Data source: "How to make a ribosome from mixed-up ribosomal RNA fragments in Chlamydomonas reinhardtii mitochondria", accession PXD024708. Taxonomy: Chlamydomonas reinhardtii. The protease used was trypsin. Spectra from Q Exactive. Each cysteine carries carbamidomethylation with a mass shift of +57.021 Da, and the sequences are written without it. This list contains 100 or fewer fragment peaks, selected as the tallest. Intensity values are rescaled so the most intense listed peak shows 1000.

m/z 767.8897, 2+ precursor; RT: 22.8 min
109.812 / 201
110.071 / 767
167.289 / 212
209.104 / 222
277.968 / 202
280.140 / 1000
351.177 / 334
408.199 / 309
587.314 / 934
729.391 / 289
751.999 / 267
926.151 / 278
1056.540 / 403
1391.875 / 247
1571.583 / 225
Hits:
  AAHAGAGAGAAAAPAAGSGK - good
Elemental formula: C63H103N23O22
Calculated monoisotopic mass: 1533.7648 Da
Intensity explained: 72%
Cleavages seen: 6 of 19
Protein match: Uncharacterized protein (CHLRE_14g614950v5, A0A2K3CXL0)
Position in protein: 497-516
Explained peaks:
mz,ion
280.14,b3
587.31,y7
110.07,imm H
1056.54,y14
351.18,b4
408.20,b5
729.39,y9
209.10,internal AH